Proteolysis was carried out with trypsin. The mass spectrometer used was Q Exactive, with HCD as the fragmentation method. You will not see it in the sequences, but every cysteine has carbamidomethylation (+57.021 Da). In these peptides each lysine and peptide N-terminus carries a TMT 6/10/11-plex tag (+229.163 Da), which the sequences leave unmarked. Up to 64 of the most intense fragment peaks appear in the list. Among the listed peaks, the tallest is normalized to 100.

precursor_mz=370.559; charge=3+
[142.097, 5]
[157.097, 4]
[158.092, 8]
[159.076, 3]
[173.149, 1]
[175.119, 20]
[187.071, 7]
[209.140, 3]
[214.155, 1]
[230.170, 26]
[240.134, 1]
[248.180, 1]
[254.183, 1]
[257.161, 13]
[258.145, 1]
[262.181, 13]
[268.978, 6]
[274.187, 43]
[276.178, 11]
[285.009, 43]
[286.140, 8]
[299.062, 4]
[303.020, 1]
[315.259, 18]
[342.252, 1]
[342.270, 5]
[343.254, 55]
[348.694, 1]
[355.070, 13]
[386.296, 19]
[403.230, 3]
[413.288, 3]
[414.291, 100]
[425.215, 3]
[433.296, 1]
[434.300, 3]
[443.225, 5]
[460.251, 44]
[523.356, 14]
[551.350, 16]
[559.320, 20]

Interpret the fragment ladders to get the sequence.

The uncharged mass of the precursor at m/z 370.559 (3+) is 1108.655 Da.

Beginning at water plus a proton (19.018), read the y ions from the C-terminus:
y1 175.119: +156.101 = R
y2 274.187: +99.068 = V
y3 403.230: +129.043 = E
y4 460.251: +57.021 = G
y5 559.320: +99.069 = V
From the final y ion to the full peptide (MH+): 550.34 = a stretch of undetermined residues

Start at 1.007 (a proton) and follow the b series from the N-terminus:
b1 343.254: +342.247 = L/I with the terminal +229.16
b2 414.291: +71.037 = A
b3 551.350: +137.059 = H

The matched peptide reads LAHVGEVR and has a calculated mass of 1108.656 Da. The masses do not tell L from I, so that choice is not read from the ladders.

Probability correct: 99%
Peak identities:
- 175.119: y1
- 274.187: y2
- 403.230: y3
- 460.251: y4
- 559.320: y5
- 348.694: y6^2
- 343.254: b1
- 414.291: b2
- 551.350: b3
- 276.178: b3^2
- 158.092: y1-NH3
- 257.161: y2-NH3
- 443.225: y4-NH3
- 315.259: a1
- 386.296: a2
- 523.356: a3
- 157.097: internal-VG
- 159.076: internal-GE-CO
- 187.071: internal-GE
- 286.140: internal-VGE
- 230.170: intact tag